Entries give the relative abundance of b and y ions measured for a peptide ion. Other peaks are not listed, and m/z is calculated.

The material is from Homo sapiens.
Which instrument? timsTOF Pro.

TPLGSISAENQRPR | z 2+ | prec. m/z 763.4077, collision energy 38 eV
369.2133 | 100 "b4"
456.2453 | 8 "b5"
670.3743 | 20 "y5"
727.3985 | 20 "b8"
870.4540 | 27 "y7"
1214.6237 | 9 "y11"
1254.6437 | 18 "b12"
1351.6964 | 9 "b13"

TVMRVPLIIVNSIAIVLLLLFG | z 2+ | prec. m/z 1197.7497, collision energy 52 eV
449.2758 | 20 "y4"
562.3599 | 19 "y5"
587.3334 | 85 "b5"
675.4440 | 76 "y6"
684.3862 | 65 "b6"
774.5124 | 43 "y7"
910.5543 | 100 "b8"
1023.6383 | 54 "b9"

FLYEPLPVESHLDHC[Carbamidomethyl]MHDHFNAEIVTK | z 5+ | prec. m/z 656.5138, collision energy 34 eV
248.1605 | 100 "y2"
261.1598 | 45 "b2"
347.2289 | 11 "y3"
424.2231 | 26 "b3"
460.3130 | 26 "y4"
461.2556 | 39 "y8 2+"
553.2657 | 30 "b4"
587.2986 | 34 "y10 2+"
589.3555 | 45 "y5"
650.3184 | 47 "b5"
655.8280 | 57 "y11 2+"
660.3926 | 31 "y6"
763.4025 | 8 "b6"
774.4356 | 20 "y7"
839.4172 | 33 "b14 2+"
869.8931 | 18 "y14 2+"
927.4065 | 45 "y15 2+"
1053.4822 | 8 "b17 2+"
1058.5629 | 10 "y9"
1095.9940 | 17 "y18 2+"
1160.5153 | 10 "y19 2+"
1173.5898 | 40 "y10"

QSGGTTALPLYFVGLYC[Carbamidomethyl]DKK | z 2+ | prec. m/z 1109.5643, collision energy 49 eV
275.2078 | 100 "y2"
431.1885 | 82 "b5"
532.2361 | 51 "b6"
603.2733 | 71 "b7"
713.3287 | 34 "y5"
716.3574 | 68 "b8"
883.4342 | 75 "y7"
926.4942 | 37 "b10"
1502.7712 | 57 "y12"

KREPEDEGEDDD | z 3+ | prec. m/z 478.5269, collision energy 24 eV
249.0717 | 92 "y2"
364.0987 | 39 "y3"
378.1878 | 71 "b6 2+"
471.2198 | 48 "b8 2+"
535.7411 | 83 "b9 2+"
593.2546 | 100 "b10 2+"
640.3413 | 24 "b5"
650.7680 | 37 "b11 2+"
755.3682 | 36 "b6"
884.4108 | 44 "b7"
941.4323 | 48 "b8"
1070.4749 | 36 "b9"

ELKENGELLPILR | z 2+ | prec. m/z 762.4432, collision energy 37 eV
498.3398 | 60 "y4"
500.2715 | 90 "b4"
611.4239 | 90 "y5"
614.3144 | 48 "b5"
671.3359 | 67 "b6"
724.5080 | 97 "y6"
853.5505 | 67 "y7"
910.5720 | 100 "y8"
1024.6150 | 88 "y9"
1026.5466 | 15 "b9"
1153.6576 | 36 "y10"

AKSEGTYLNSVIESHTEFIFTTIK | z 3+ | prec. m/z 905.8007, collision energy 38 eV
416.2140 | 30 "b4"
462.2922 | 62 "y4"
473.2354 | 12 "b5"
575.7906 | 31 "b11 2+"
609.3607 | 27 "y5"
618.8348 | 57 "y10 2+"
662.3508 | 48 "y11 2+"
722.4447 | 55 "y6"
726.8721 | 32 "y12 2+"
783.4141 | 57 "y13 2+"
808.8994 | 33 "b15 2+"
869.5131 | 57 "y7"
923.9445 | 12 "b17 2+"
933.4858 | 86 "y16 2+"
990.0278 | 27 "y17 2+"
997.4787 | 86 "b18 2+"
998.5557 | 13 "y8"
1054.0208 | 62 "b19 2+"
1099.6034 | 56 "y9"
1150.5739 | 58 "b11"
1150.5941 | 58 "y20 2+"
1215.1154 | 58 "y21 2+"
1228.6027 | 100 "b22 2+"
1236.6624 | 45 "y10"
1258.6313 | 42 "y22 2+"
1263.6580 | 50 "b12"
1452.7369 | 35 "y12"

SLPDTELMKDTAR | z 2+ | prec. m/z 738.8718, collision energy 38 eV
347.2037 | 82 "y3"
462.2307 | 61 "y4"
590.3256 | 86 "y5"
643.2933 | 100 "b6"
721.3661 | 46 "y6"
834.4502 | 72 "y7"
963.4928 | 29 "y8"
1064.5405 | 35 "y9"
1231.5875 | 25 "b11"
1276.6202 | 39 "y11"

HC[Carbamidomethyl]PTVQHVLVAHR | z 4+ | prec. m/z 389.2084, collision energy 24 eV
248.6023 | 66 "b4 2+"
298.0968 | 35 "b2"
298.1874 | 49 "y5 2+"
312.1779 | 40 "y2"
383.2150 | 87 "y3"
395.1496 | 31 "b3"
430.6952 | 38 "b7 2+"
480.2294 | 33 "b8 2+"
482.2834 | 100 "y4"
496.1973 | 45 "b4"
595.2657 | 8 "b5"
595.3674 | 21 "y5"
694.4359 | 25 "y6"
723.3243 | 81 "b6"
831.4948 | 8 "y7"
959.5533 | 31 "y8"

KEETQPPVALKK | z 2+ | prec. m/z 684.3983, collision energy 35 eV
275.2078 | 38 "y2"
387.1874 | 30 "b3"
388.2918 | 43 "y3"
459.3289 | 53 "y4"
616.2937 | 100 "b5"
655.4501 | 23 "y6"
713.3464 | 19 "b6"
752.5029 | 62 "y7"
880.5615 | 19 "y8"
909.4677 | 37 "b8"
980.5048 | 27 "b9"
1093.5887 | 22 "b10"
1110.6517 | 58 "y10"
1239.6943 | 20 "y11"

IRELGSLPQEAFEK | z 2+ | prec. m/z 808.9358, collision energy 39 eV
270.1924 | 71 "b2"
276.1554 | 56 "y2"
399.2350 | 56 "b3"
423.2238 | 24 "y3"
494.2609 | 32 "y4"
623.3035 | 51 "y5"
656.3726 | 56 "b6"
769.4567 | 93 "b7"
848.4149 | 68 "y7"
994.5680 | 12 "b9"
1123.6106 | 13 "b10"
1194.6477 | 33 "b11"
1218.6365 | 63 "y11"
1341.7162 | 12 "b12"
1347.6791 | 100 "y12"

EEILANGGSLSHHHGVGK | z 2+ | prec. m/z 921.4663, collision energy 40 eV
259.0925 | 61 "b2"
360.2242 | 100 "y4"
372.1765 | 80 "b3"
485.2606 | 25 "b4"
497.2831 | 21 "y5"
556.2977 | 39 "b5"
634.3420 | 21 "y6"
771.4009 | 21 "y7"
858.4329 | 20 "y8"
971.5170 | 37 "y9"
1058.5490 | 10 "y10"
1115.5704 | 40 "y11"
1286.6349 | 25 "y13"
1345.6495 | 22 "b13"
1470.7560 | 23 "y15"